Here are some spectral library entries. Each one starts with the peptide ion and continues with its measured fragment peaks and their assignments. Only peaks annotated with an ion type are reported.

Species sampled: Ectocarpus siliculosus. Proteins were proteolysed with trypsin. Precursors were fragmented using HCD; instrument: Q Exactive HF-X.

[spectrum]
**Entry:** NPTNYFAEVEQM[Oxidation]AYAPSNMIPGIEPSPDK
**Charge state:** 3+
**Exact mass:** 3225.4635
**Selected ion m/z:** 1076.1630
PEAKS
939.4786|999 (y9)
1481.7338|459 (y14)
543.2718|292 (y5)
1036.4733|169 (b9)
430.1751|151 (int. PSNM)
1552.7750|139 (y15)
937.4002|120 (b8)
672.3181|118 (y6)
1052.5627|106 (y10)
1165.5099|90 (b10)
299.1351|88 (int. PSN)
654.3124|77 (y6-H2O)
590.2542|74 (b5)
808.3641|74 (b7)
359.1942|71 (y3)
1293.5865|63 (b11)
737.3238|62 (b6)
1511.6506|57 (b13)
920.3707|56 (b8-NH3)
1384.6688|52 (y13)
Estimated confidence: secure

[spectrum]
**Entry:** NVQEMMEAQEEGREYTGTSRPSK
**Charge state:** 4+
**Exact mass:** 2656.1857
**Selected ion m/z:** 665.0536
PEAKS
186.1238|999 (a2)
898.4321|695 (y16(2+))
962.9557|554 (y17(2+))
798.8859|485 (y14(2+))
862.9127|411 (y15(2+))
1028.4723|359 (y18(2+))
214.1186|261 (b2)
261.0906|235 (int. EM)
1093.9988|233 (y19(2+))
734.3635|231 (y13(2+))
258.1088|225 (int. QE)
669.8431|211 (y12(2+))
854.4012|180 (y15-NH3(2+))
732.3990|180 (y7)
954.4404|151 (y17-NH3(2+))
833.4490|145 (y8)
233.0955|137 (int. EM-CO)
Estimated confidence: secure